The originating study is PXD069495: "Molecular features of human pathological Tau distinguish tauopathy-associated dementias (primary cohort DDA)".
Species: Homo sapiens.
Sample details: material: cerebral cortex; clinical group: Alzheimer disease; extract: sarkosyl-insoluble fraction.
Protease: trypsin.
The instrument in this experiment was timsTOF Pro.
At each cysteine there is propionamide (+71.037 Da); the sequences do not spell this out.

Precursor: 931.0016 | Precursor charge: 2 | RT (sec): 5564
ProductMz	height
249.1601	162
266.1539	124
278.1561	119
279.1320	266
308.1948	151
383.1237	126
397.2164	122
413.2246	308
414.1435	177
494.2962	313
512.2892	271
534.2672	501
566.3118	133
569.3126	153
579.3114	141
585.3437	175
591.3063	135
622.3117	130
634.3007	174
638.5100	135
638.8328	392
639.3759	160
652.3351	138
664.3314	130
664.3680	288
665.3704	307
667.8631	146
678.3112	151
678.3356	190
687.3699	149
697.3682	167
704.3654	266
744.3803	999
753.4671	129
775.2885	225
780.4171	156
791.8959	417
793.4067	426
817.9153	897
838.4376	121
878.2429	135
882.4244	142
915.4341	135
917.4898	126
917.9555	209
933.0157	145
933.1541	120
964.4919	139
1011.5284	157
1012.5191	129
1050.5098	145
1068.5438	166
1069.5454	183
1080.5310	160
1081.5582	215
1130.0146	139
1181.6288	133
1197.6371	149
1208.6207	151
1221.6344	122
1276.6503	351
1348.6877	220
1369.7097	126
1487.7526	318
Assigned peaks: [(664.37, "y(6)"), (793.41, "y(7) +E"), (1080.53, "y(9) +CL"), (1276.65, "y(11) +PV"), (638.83, "y(11)++"), (1487.75, "y(13) +PN"), (744.38, "y(13)++"), (817.92, "y(14)++ +F"), (585.34, "b(5)"), (1197.64, "b(10)"), (665.37, "b(6)-NH3")]
Best match: LIFPNPVCLEPGISYK
Chance of being right: 0.75
Close rivals: something unlisted, 0.25